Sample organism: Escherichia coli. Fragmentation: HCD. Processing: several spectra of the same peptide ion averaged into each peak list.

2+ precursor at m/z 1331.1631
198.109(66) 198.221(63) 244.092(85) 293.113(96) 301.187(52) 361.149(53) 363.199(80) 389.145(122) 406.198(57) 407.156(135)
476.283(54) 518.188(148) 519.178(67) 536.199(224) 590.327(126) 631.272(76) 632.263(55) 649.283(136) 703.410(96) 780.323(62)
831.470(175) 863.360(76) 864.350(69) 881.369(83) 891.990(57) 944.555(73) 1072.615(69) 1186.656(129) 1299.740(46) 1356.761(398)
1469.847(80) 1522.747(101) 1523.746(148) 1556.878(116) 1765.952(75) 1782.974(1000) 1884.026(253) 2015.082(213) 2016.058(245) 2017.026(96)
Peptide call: E(-18.01)NYEIM(+15.99)TPESIGLNQIQLNLTSR
Confidence: 99%
Share of listed intensity explained: 66%
Species: Escherichia coli
Marked peaks: 293.113 = int YE; 361.149 = a(3); 363.199 = y(3); 389.145 = b(3); 406.198 = int YEI; 407.156 = int NYE; 476.283 = y(4); 518.188 = b(4); 590.327 = y(5); 631.272 = b(5); 703.410 = y(6); 831.470 = y(7); 891.990 = y(16)++; 944.555 = y(8); 1072.615 = y(9); 1186.656 = y(10); 1299.740 = y(11); 1356.761 = y(12); 1469.847 = y(13); 1556.878 = y(14); 1765.952 = y(16)-NH3; 1782.974 = y(16); 1884.026 = y(17)